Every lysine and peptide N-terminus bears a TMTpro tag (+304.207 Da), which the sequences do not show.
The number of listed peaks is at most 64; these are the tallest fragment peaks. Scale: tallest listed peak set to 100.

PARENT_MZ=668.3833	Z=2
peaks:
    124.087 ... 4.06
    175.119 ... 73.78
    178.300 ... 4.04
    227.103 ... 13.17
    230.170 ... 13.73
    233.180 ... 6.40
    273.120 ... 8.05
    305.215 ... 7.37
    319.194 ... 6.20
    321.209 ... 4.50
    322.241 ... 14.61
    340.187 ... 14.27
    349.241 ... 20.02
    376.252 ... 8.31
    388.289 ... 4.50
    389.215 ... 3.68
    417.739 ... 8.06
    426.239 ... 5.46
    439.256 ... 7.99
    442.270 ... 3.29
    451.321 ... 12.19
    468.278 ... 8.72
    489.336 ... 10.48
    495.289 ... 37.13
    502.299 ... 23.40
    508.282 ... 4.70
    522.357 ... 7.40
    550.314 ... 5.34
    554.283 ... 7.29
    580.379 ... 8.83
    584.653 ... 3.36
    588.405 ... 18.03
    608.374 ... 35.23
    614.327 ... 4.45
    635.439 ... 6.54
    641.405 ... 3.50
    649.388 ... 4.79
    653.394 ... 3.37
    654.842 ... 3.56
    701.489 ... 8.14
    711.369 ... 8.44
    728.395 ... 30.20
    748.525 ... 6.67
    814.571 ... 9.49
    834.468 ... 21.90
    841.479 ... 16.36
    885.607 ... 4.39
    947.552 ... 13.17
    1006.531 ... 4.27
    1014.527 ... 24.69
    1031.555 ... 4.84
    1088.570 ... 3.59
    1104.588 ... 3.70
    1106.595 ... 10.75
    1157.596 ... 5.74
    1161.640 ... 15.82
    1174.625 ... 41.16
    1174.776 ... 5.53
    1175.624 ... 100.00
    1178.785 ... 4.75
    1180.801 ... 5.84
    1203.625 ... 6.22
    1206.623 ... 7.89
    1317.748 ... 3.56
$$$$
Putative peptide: W(kyn)LPELVDR
Match confidence: fairly high, 90%
Competing matches: none
Theoretical neutral mass: 1334.7519 Da; Explained intensity: 41%; Bond coverage: 5 of 7; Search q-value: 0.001; Protein match: Methylmalonate-semialdehyde/malonate-semialdehyde dehydrogenase [acylating], mitochondrial (Aldh6a1, Q9EQ20); Protein positions: 332-339; Taxon: Mus musculus; Observed mass: 1334.752 Da; Order not fixed by the main ion series: P3-E4, V6-D7
Marked peaks:
175.119 → y1
273.120 → y2-17
305.215 → intact tag
340.187 → internal LPE
389.215 → y3
439.256 → internal PELV
495.289 → b1
502.299 → y4
554.283 → internal PELVD
580.379 → a2
608.374 → b2
711.369 → y6-17
728.395 → y6
834.468 → b4
841.479 → y7
947.552 → b5
1161.640 → b7

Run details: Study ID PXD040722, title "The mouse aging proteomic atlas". Species sampled: Mus musculus. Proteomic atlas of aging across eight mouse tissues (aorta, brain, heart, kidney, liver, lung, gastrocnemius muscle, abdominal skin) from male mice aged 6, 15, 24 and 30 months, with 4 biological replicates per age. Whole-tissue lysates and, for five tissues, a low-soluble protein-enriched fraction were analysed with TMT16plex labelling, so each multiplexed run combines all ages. Sample details: strain: C57BL/6J; genotype: wild type; mixed in run: ages 6, 15, 24 and 30 months. The enzyme used for digestion was trypsin. MS/MS acquired on Orbitrap Fusion Lumos.